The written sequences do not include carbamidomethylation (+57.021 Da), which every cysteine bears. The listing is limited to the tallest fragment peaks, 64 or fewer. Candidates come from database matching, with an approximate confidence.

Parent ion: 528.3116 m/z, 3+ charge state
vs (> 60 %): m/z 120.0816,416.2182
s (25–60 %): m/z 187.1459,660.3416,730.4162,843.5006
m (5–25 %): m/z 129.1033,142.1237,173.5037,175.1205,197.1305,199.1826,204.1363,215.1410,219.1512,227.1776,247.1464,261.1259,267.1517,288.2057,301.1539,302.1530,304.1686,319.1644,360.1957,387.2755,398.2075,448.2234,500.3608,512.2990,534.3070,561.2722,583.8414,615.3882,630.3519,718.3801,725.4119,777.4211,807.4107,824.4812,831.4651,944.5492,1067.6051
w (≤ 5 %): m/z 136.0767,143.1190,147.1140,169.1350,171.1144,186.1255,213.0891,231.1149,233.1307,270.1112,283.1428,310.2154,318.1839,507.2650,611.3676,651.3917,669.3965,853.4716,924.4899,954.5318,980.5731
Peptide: VFGLVSGVVNVSHLR 0.99
Molecular formula: C72H119N21O19
Monoisotopic mass: 1581.8991 Da
Precursor error: +8.7 ppm
Explained intensity: 26%
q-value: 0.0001
Protein: rRNA biogenesis protein RRP5 (RRP5, Q05022)
Position in protein: 357-371
Observed mass: 1581.913 Da
Residues whose order the peaks leave open: V1-F2, G7-V8, S12-H13
Marked peaks: imm F at 120.0816 | y1 at 175.1205 | a2 at 219.1512 | b2 at 247.1464 | int NVS-H2O at 283.1428 | y2 at 288.2057 | int NVS at 301.1539 | b3 at 304.1686 | int FGL at 318.1839 | y4 at 512.2990 | y10 2+ at 534.3070 | y11 2+ at 583.8414 | y5 at 611.3676 | y6 at 725.4119 | y7 at 824.4812 | y9 at 980.5731 | y10 at 1067.6051

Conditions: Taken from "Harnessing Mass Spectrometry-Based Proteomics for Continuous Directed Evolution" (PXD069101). Biological source: Saccharomyces cerevisiae. Recorded for this sample: method: nano C18 LC, Orbitrap Fusion DDA, label-free. Protease: trypsin. The spectra were recorded with HCD fragmentation.